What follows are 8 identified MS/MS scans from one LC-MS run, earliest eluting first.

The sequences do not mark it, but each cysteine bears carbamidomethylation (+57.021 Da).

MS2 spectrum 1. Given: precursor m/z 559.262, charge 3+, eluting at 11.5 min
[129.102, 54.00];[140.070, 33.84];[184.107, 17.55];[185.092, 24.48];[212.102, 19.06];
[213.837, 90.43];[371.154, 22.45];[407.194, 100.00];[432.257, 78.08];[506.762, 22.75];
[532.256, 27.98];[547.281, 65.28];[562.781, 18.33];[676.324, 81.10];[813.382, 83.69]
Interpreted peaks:
432.257: y4
547.281: y5 +D
676.324: y6 +E
813.382: y7 +H
407.194: y7++
506.762: y9++ +AK
212.102: b2-H2O
371.154: b4-NH3
Hits:
1) QTGTM[Oxidation]EAKHEDSGIR (confidence 0.90)
Cleavages seen: 5 of 14; From protein: NTR domain-containing protein (DPMN_128611, A0A9D4JWL6); Order not fixed by the main ion series: Q1-E6, A7-K8, S12-R15

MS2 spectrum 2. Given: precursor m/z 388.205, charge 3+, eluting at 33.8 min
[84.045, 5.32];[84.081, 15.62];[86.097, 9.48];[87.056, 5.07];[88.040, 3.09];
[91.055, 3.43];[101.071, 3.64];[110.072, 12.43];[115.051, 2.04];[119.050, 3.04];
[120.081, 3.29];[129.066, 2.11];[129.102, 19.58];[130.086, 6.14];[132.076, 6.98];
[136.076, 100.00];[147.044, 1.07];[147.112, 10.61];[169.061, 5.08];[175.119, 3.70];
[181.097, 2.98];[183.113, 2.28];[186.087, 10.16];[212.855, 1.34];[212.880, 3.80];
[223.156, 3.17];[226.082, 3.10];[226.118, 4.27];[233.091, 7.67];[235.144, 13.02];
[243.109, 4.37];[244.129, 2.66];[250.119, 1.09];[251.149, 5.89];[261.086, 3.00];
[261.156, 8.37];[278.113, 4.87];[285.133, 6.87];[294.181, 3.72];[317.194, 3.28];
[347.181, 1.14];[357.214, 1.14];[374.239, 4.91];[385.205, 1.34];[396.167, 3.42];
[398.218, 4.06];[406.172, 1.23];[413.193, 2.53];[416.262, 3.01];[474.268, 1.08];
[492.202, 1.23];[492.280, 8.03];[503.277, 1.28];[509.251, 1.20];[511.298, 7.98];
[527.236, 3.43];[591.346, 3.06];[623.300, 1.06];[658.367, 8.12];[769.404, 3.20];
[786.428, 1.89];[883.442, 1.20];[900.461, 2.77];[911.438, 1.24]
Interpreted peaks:
147.112: y1 +K
261.156: y2 +N
374.239: y3 +L
511.298: y4 +H
658.367: y5 +F
786.428: y6 +Q
900.461: y7 +N
129.102: y1-H2O
130.086: y1-NH3
244.129: y2-NH3
357.214: y3-NH3
769.404: y6-NH3
385.205: y6-NH3++
883.442: y7-NH3
235.144: a2
223.156: HL-CO internal
243.109: NQ internal
250.119: YN-CO internal
251.149: HL internal
278.113: YN internal
285.133: FH internal
398.218: FHL internal
406.172: YNQ internal
413.193: QFH internal
527.236: NQFH internal
84.045: immonium Q-NH3
84.081: immonium K-NH3
86.097: immonium L/I
87.056: immonium N
101.071: immonium Q
110.072: immonium H
120.081: immonium F
136.076: immonium Y
Hits:
1) VYNQFHLNK (confidence 0.99)
Cleavages seen: 7 of 8; From protein: Uncharacterized protein (DPMN_176532, A0A9D4E9N2); Order not fixed by the main ion series: V1-Y2

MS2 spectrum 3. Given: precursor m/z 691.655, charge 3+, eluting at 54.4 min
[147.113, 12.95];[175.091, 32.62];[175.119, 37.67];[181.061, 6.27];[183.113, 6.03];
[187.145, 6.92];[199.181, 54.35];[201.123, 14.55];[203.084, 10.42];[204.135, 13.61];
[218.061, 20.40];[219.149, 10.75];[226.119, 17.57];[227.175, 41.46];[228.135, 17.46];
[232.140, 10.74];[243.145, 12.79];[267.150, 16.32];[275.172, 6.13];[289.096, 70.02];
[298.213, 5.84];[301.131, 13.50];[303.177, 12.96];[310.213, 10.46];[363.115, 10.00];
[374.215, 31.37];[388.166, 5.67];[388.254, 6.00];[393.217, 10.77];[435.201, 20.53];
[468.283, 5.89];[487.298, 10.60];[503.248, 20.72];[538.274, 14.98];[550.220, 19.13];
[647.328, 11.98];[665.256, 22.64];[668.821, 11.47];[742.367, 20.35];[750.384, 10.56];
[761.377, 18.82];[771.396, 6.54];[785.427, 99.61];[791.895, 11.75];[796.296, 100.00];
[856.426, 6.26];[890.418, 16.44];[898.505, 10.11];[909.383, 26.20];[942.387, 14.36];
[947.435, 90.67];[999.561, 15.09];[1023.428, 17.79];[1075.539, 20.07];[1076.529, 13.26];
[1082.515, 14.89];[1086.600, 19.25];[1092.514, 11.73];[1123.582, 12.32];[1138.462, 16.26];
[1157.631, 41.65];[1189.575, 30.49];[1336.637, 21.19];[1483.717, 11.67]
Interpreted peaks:
175.119: y1 +R
232.140: y2 +G
303.177: y3 +A
374.215: y4 +A
487.298: y5 +I
647.328: y6 +C
761.377: y7 +N
890.418: y8 +E
947.435: y9 +G
1075.539: y10 +K
538.274: y10++
1189.575: y11 +N
1336.637: y12 +F
668.821: y12++
1483.717: y13 +F
742.367: y13++
791.895: y14++ +V
203.084: b2 +MA
363.115: b3 +C
175.091: a2
228.135: GAV internal
289.096: ACG internal
388.166: NCI internal
Hits:
1) MACGAVFFNKGENCIAAGR (confidence 0.99)
Cleavages seen: 16 of 18; From protein: formyltetrahydrofolate dehydrogenase (DPMN_000340, A0A9D4RPE9); Order not fixed by the main ion series: M1-A2, G4-A5

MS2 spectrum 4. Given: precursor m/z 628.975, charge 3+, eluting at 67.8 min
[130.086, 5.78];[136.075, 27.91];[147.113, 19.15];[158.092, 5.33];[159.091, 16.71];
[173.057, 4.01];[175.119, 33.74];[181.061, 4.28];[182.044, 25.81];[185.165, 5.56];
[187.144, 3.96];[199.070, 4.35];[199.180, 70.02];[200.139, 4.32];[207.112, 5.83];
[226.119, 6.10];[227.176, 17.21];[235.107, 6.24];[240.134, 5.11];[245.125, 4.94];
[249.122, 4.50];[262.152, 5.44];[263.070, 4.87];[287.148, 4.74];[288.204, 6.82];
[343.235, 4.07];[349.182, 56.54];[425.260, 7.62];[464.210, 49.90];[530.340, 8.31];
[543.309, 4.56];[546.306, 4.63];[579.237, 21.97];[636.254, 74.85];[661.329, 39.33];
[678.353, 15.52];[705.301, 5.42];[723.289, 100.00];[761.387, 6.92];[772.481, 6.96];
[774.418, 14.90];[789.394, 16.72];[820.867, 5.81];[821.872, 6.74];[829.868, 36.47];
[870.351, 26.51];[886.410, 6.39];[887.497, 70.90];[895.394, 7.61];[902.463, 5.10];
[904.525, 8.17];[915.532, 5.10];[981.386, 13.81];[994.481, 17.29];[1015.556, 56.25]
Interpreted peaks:
175.119: y1 +R
262.152: y2 +S
349.182: y3 +S
464.210: y4 +D
579.237: y5 +D
636.254: y6 +G
723.289: y7 +S
870.351: y8 +F
829.868: y14++
886.410: y15++ +I
227.176: b2 +LI
530.340: b4 +FR
772.481: b6 +LE
887.497: b7 +D
1015.556: b8 +Q
158.092: y1-NH3
245.125: y2-NH3
981.386: y9-NH3
820.867: y14-H2O++
199.180: a2
173.057: GD internal
207.112: FS-CO internal
235.107: FS internal
546.306: FRLE internal
Hits:
1) LIFRLEDQFSGDDSSR (confidence 0.99)
Cleavages seen: 13 of 15; From protein: NTR domain-containing protein (DPMN_153652, A0A9D4FQB4); Order not fixed by the main ion series: F3-R4, L5-E6

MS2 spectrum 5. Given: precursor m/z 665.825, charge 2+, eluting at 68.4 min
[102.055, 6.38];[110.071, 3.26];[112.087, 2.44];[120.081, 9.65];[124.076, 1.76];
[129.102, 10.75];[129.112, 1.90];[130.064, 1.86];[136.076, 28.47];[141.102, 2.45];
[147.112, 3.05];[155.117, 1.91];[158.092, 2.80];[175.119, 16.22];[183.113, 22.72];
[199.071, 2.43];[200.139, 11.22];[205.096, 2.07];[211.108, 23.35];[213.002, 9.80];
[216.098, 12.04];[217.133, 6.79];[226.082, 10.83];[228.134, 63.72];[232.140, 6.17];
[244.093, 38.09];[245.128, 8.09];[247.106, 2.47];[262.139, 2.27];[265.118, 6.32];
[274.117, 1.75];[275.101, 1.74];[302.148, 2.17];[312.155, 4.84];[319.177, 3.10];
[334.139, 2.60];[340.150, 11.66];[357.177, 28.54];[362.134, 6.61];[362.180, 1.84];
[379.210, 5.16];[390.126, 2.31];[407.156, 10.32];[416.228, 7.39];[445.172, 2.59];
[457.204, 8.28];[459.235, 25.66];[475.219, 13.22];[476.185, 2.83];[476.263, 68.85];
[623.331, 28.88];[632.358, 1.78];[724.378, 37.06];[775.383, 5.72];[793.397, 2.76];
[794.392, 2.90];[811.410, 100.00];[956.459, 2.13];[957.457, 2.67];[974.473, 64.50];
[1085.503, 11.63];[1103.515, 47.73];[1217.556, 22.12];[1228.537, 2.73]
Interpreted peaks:
175.119: y1 +R
232.140: y2 +G
379.210: y3 +F
476.263: y4 +P
623.331: y5 +F
724.378: y6 +T
811.410: y7 +S
974.473: y8 +Y
1103.515: y9 +E
1217.556: y10 +N
228.134: b2 +IN
357.177: b3 +E
158.092: y1-NH3
362.180: y3-NH3
459.235: y4-NH3
793.397: y7-H2O
956.459: y8-H2O
1085.503: y9-H2O
211.108: b2-NH3
340.150: b3-NH3
200.139: a2
205.096: FG internal
216.098: NE-CO internal
217.133: FP-CO internal
226.082: NE-H2O internal
244.093: NE internal
245.128: FP internal
302.148: PFG internal
407.156: NEY internal
102.055: immonium E
112.087: immonium R-NH3
120.081: immonium F
129.112: immonium R
136.076: immonium Y
Hits:
1) INEYSTFPFGR (confidence 0.99)
Cleavages seen: 10 of 10; Order not fixed by the main ion series: none

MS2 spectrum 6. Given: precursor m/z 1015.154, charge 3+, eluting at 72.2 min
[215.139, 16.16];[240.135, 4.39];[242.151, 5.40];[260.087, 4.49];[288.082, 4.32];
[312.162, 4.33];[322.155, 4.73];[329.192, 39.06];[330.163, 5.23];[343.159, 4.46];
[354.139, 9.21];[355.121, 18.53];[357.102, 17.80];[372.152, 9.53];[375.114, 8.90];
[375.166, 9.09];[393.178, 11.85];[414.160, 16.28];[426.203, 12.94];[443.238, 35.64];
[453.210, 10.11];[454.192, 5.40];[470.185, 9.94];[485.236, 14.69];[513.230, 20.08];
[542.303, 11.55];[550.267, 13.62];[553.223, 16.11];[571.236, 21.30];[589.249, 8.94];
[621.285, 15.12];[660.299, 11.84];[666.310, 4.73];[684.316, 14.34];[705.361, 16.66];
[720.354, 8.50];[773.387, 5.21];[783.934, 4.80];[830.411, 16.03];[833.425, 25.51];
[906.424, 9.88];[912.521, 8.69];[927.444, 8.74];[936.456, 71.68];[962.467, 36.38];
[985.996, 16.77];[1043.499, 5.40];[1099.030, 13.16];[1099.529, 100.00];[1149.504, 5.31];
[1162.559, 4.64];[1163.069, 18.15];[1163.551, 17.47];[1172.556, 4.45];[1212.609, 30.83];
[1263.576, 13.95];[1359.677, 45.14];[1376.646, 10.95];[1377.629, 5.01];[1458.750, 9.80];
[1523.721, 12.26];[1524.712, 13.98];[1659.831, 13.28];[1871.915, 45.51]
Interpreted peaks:
329.192: y3 +PGR
443.238: y4 +N
542.303: y5 +V
705.361: y6 +Y
833.425: y7 +Q
962.467: y8 +E
1099.529: y9 +H
550.267: y9++
1212.609: y10 +I
1359.677: y11 +F
1458.750: y12 +V
1659.831: y14 +SN
830.411: y14++
1871.915: y16 +PD
936.456: y16++
985.996: y17++ +V
1043.499: y18++ +D
215.139: b2 +TL
330.163: b3 +D
589.249: b6 +DGS
1172.556: b11
312.162: y3-NH3
426.203: y4-NH3
927.444: y16-H2O++
1099.030: y19-NH3++
1162.559: y20-H2O++
571.236: b6-H2O
684.316: b7-H2O
242.151: IQ internal
260.087: DGS internal
288.082: DDG internal
343.159: QDV internal
372.152: QQD internal
375.114: DDGS internal
414.160: PDSN internal
485.236: IQQD internal
513.230: PDSNV internal
660.299: PDSNVF internal
Hits:
1) TLDDGSIQQDVPDSNVFIHEQYVNPGR (confidence 0.99)
Cleavages seen: 17 of 26; From protein: C3/C5 convertase (DPMN_153623, A0A9D4J8F0); Order not fixed by the main ion series: T1-L2, D4-S6, I7-Q9, P12-D13, S14-N15, P25-R27

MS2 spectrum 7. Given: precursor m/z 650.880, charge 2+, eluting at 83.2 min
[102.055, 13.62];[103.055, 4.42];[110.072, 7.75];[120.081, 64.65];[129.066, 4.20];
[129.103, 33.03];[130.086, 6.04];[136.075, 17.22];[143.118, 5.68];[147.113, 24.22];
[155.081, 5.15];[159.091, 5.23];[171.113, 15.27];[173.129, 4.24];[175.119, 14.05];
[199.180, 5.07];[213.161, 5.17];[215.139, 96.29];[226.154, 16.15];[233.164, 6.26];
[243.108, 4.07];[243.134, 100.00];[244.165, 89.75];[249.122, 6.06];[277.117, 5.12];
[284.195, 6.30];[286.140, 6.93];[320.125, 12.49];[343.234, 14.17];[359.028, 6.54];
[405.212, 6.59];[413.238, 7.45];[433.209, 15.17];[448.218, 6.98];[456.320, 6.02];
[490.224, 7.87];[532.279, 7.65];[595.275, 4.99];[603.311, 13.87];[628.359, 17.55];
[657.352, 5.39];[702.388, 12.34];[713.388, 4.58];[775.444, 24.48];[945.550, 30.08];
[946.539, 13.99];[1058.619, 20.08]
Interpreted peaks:
147.113: y1 +K
244.165: y2 +P
343.234: y3 +V
456.320: y4 +I
628.359: y6 +GD
775.444: y7 +F
945.550: y9 +GL
1058.619: y10 +I
243.134: b2 +IE
413.238: b4 +IG
129.103: y1-H2O
130.086: y1-NH3
226.154: y2-H2O
215.139: a2
143.118: IG-CO internal
171.113: IG internal
213.161: IV internal
284.195: IGL internal
286.140: GDI internal
320.125: FGD internal
433.209: LFGD internal
102.055: immonium E
120.081: immonium F
Hits:
1) IEIGLFGDIVPK (confidence 0.99)
Cleavages seen: 9 of 11; From protein: Peptidyl-prolyl cis-trans isomerase (DPMN_174278, A0A9D4E601); Order not fixed by the main ion series: I1-E2, G7-D8

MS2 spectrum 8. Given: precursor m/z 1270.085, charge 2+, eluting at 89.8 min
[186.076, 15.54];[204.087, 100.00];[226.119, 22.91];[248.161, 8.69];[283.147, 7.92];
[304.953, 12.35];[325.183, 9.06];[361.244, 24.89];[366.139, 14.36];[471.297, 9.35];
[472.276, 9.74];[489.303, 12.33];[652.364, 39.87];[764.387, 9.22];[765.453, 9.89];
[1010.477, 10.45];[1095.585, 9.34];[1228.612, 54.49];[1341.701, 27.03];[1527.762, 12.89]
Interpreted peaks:
248.161: y2 +TK
361.244: y3 +L
489.303: y4 +Q
652.364: y5 +Y
765.453: y6 +L
1228.612: y10
1341.701: y11 +L
1527.762: y12 +W
764.387: y12++
471.297: y4-H2O
472.276: y4-NH3
Hits:
1) AGFGDMNGDFWLGNEYLYQLTK (confidence 0.90)
Cleavages seen: 8 of 21; Order not fixed by the main ion series: A1-F10, G13-Y16, T21-K22

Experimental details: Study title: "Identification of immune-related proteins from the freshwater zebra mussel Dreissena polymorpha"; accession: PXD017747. The sample analysed here came from Dreissena polymorpha. The study looks for immune proteins of the zebra mussel Dreissena polymorpha by exposing pooled hemolymph ex vivo for 4 h to the protozoan Cryptosporidium parvum or to RNA poly I:C (a virus mimic), against unexposed controls. Hemocytes and plasma were analysed separately by label-free shotgun proteomics, with five replicates per condition and compartment. Digestion was done with trypsin. Measured on Q Exactive HF.